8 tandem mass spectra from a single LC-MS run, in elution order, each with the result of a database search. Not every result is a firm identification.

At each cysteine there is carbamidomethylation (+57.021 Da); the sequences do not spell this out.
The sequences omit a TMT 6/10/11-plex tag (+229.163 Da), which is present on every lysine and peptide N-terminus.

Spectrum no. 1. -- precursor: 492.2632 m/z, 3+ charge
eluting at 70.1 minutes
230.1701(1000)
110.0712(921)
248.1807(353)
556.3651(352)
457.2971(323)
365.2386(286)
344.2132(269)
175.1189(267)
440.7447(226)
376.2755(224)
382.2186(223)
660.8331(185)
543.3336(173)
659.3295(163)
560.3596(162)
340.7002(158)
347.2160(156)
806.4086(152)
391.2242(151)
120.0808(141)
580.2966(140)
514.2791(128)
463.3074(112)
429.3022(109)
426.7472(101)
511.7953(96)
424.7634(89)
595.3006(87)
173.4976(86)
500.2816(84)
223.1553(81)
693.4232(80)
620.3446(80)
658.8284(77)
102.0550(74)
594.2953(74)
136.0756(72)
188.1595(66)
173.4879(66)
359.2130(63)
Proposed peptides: no confident match

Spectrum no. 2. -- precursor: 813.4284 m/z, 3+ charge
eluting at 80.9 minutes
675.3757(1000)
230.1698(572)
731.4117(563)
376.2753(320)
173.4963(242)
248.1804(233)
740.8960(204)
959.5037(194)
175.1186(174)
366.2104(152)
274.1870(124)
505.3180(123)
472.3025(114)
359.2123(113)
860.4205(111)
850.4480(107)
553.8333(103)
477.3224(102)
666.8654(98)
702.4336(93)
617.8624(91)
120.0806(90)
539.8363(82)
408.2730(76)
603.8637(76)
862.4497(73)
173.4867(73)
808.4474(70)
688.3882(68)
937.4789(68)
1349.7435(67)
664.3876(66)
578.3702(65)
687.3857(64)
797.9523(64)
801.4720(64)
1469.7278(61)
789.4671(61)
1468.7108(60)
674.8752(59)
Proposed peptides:
- GTYLADSPSPSGTSVSPQTK (90%)
Elemental formula: C100[13C]8H174N24[15N]2O37 | Theoretical neutral mass: 2437.2742 Da | Explained intensity: 23%
Ions assigned: intact tag (230.1698), y1 (376.2753), y2 (477.3224), b4 (664.3876), y4 (702.4336), y5 (789.4671), b6 (850.4480), b7 (937.4789)
Probably co-isolated: VKEQYQDMPMPEEK/3 at m/z 813.77, with y2 (505.3180), y4 (731.4117), y5 (862.4497), y6 (959.5037), b7 (1349.7435)

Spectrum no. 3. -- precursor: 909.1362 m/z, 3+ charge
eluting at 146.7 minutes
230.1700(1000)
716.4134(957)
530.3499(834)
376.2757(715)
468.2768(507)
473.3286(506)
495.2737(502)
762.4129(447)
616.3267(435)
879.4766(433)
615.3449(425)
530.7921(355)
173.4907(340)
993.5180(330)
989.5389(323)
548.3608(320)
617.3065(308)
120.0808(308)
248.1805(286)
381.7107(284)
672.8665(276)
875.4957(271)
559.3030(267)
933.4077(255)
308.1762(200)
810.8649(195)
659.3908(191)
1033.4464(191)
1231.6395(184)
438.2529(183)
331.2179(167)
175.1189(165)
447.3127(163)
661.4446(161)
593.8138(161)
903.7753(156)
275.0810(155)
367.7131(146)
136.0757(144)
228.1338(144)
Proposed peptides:
- THFFLNAGNLCNLNYGEGPK picked at isotope +1 (90%)
Elemental formula: C117[13C]8H188N30[15N]2O34S | Theoretical neutral mass: 2723.3896 Da | Explained intensity: 79%
Ions assigned: F immonium (120.0808), Y immonium (136.0757), int LN (228.1338), intact tag (230.1700), int CN (275.0810), b3²⁺ (308.1762), b1 (331.2179), y1 (376.2757), b4²⁺ (381.7107), b5²⁺ (438.2529), b2 (468.2768), y2 (473.3286), b6²⁺ (495.2737), y3 (530.3499), b7²⁺ (530.7921), b8²⁺ (559.3030), b3 (615.3449), b9²⁺ (616.3267), y4 (659.3908), b10²⁺ (672.8665), y5 (716.4134), b4 (762.4129), b5 (875.4957), y6 (879.4766), b6 (989.5389), y7 (993.5180), b9 (1231.6395)

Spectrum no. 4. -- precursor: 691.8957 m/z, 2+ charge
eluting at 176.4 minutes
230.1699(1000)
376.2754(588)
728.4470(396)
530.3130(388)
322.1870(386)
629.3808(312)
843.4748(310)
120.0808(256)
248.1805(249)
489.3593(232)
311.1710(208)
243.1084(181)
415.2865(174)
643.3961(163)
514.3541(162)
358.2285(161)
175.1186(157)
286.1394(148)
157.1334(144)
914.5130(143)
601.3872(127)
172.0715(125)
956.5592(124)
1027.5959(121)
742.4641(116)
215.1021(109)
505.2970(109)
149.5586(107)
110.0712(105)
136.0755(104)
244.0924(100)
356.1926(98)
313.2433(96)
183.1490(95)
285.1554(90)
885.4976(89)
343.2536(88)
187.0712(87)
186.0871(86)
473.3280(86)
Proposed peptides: unidentified

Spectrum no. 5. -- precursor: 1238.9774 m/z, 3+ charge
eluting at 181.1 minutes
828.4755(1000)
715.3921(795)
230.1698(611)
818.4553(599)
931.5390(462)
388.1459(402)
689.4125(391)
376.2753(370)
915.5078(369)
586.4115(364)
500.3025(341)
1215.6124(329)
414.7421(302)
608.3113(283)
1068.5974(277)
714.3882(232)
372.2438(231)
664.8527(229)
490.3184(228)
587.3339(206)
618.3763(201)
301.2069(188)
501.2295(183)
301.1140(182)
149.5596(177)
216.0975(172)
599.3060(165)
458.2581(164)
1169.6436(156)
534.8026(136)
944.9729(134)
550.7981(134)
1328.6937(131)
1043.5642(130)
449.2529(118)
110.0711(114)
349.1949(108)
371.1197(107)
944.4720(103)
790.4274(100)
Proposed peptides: none found
Part of the spectrum fits: AAQSQLSQGDLVVAIDGVNTDTMTHLEAQNK/3 at m/z 1238.31, with b2 (372.2438), y1 (376.2753), y2 (490.3184), b3 (500.3025), b4 (587.3339), y3 (618.3763), y4 (689.4125), b5 (715.3921), y5 (818.4553), b6 (828.4755), b7 (915.5078), y6 (931.5390), b8 (1043.5642), y7 (1068.5974), y8 (1169.6436), b10 (1215.6124), b11 (1328.6937)

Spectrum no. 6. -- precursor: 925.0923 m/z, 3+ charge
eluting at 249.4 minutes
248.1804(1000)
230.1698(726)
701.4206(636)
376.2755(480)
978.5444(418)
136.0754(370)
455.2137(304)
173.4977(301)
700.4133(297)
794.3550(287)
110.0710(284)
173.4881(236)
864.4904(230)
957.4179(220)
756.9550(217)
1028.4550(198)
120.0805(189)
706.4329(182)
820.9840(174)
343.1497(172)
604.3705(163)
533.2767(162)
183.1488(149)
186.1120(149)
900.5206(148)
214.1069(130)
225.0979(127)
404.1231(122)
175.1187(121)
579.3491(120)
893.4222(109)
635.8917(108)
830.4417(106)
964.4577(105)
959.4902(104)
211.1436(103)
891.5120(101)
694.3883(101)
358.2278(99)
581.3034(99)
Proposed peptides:
- TSDM[Oxidation]GGYATCQDFTEAVIGALSHP (90%)
Elemental formula: C115[13C]4H182N29[15N]O42S2 | Theoretical neutral mass: 2772.2574 Da | Explained intensity: 34%
Ions assigned: H immonium (110.0710), F immonium (120.0805), Y immonium (136.0754), intact tag (230.1698), int CQD (404.1231), b3 (533.2767), y6 (581.3034), y7 (694.3883), b6 (794.3550), y9 (864.4904), b7-CH4SO (893.4222), b7 (957.4179), b8-CH4SO (964.4577), b8 (1028.4550)

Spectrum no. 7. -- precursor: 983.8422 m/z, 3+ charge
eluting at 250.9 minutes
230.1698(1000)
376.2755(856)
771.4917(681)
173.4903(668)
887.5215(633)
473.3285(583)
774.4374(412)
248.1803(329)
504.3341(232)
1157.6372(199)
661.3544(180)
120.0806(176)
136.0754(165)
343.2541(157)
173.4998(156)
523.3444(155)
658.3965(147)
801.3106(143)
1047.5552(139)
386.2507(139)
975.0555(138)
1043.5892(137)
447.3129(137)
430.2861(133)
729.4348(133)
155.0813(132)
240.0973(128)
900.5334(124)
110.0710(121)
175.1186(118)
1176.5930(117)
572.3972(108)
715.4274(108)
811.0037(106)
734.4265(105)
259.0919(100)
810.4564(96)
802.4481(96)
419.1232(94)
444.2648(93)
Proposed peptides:
- ALCSLICEEM[Oxidation]NILGAEEPGIQK (90%)
Elemental formula: C120[13C]8H215N29[15N]2O41S3 | Theoretical neutral mass: 2948.5063 Da | Explained intensity: 51%
Ions assigned: intact tag (230.1698), y1 (376.2755), y5²⁺ (386.2507), int CEE (419.1232), y2 (504.3341), b4 (661.3544), y5 (771.4917), b5 (774.4374), b6 (887.5215), y6 (900.5334), b7 (1047.5552), y9 (1157.6372), b8 (1176.5930)

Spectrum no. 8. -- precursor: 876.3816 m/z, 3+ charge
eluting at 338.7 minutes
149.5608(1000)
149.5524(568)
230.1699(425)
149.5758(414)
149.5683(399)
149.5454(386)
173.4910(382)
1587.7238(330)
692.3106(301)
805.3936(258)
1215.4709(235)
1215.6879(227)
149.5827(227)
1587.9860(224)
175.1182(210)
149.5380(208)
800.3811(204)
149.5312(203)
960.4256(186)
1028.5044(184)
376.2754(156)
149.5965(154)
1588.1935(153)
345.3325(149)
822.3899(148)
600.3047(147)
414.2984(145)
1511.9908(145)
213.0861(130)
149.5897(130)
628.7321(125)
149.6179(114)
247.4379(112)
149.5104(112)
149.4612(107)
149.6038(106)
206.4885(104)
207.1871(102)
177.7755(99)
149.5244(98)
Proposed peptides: no peptide assigned

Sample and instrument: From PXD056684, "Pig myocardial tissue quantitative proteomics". Species: Sus scrofa domesticus. The study asks how low cumulative doses of doxorubicin affect the myocardium of pigs with pre-existing left ventricular pressure overload from aortic banding. Sixteen pigs were split into control, doxorubicin, banding and banding plus doxorubicin groups, and the heart tissue was analysed by TMT10plex quantitative proteomics, with groups mixed within each multiplex run. Myocardial proteins were digested with trypsin on 30K filters and labelled with TMT10plex. Peptides were separated on a 50 cm C18 nano-column with a 300 min gradient and analysed on an Orbitrap Fusion by DDA with HCD fragmentation. The sample: strain: Large White; material: myocardial tissue. Cleaved with trypsin. The fragmentation method was HCD, and the measurements were made on Orbitrap Fusion.